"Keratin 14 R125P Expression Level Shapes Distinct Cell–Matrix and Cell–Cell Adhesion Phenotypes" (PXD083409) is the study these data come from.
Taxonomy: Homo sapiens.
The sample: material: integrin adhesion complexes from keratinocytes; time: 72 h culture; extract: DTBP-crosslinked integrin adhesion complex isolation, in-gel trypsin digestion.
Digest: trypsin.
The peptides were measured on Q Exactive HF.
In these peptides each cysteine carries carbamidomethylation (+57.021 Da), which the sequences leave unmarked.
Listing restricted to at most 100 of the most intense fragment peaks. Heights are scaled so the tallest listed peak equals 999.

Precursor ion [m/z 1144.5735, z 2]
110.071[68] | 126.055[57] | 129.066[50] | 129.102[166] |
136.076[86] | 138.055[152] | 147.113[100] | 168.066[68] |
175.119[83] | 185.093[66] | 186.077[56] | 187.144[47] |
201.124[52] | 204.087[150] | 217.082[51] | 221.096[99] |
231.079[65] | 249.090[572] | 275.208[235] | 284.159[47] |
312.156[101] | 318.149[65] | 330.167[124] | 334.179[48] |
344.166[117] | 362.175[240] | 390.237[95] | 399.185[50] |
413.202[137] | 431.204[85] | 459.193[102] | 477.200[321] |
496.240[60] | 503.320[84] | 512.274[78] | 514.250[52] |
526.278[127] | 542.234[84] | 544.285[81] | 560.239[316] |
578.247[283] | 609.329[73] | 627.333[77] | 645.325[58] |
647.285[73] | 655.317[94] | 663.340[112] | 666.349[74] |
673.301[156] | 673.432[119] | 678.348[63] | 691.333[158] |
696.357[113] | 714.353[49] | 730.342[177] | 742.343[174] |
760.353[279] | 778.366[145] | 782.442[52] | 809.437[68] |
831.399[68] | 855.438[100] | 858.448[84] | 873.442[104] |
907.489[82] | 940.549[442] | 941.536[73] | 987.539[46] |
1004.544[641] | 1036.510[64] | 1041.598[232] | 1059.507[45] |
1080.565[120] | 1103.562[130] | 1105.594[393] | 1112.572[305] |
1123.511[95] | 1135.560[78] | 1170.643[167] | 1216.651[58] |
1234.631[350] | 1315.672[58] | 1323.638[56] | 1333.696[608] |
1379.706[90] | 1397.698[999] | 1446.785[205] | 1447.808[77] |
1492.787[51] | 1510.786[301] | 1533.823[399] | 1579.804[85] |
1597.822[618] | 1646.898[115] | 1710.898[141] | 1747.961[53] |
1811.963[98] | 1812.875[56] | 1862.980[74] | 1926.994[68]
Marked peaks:
- 147.113: y1 +K
- 275.208: y2 +K
- 390.237: y3 +D
- 503.320: y4 +L
- 673.432: y6 +GL
- 907.489: y8 +SM(ox)
- 1004.544: y9 +P
- 1105.594: y10 +T
- 1234.631: y11 +E
- 1397.698: y12 +Y
- 1510.786: y13 +I
- 1597.822: y14 +S
- 1710.898: y15 +L
- 1811.963: y16 +T
- 1926.994: y17 +D
- 249.090: b2 +M(ox)T
- 362.175: b3 +L
- 477.200: b4 +D
- 578.247: b5 +T
- 691.333: b6 +L
- 778.366: b7 +S
- 129.102: y1-18
- 940.549: y9-64
- 1041.598: y10-64
- 1170.643: y11-64
- 1333.696: y12-64
- 1446.785: y13-64
- 1492.787: y13-18
- 1533.823: y14-64
- 1579.804: y14-18
- 1646.898: y15-64
- 1862.980: y17-64
- 185.093: b2-64
- 231.079: b2-18
- 344.166: b3-18
- 413.202: b4-64
- 459.193: b4-18
- 514.250: b5-64
- 560.239: b5-18
- 627.333: b6-64
- 760.353: b7-18
- 873.442: b8-18
- 1036.510: b9-18
- 221.096: a2
- 334.179: a3
- 663.340: a6
- 1112.572: p-64(2+)
- 1135.560: p-18(2+)
- 201.124: int. LS
- 217.082: int. DT
- 312.156: int. TLD-18
- 318.149: int. M(ox)GL
- 330.167: int. TLD
- 136.076: Imm-Y
Ranking:
  M(ox)TLDTLSIYETPSM(ox)GLLDKK, probability 0.99
Formula: C99H166N22O35S2
Calculated monoisotopic mass: 2287.1327 Da
Mass error: -0.1 ppm
Share of listed intensity explained: 75%
Cleavages seen: 16 of 19
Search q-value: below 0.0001
Organism: Homo sapiens
Precursor neutral mass: 2287.132 Da
Stretches of unproven order: M1-T2, S13-M14, G15-L16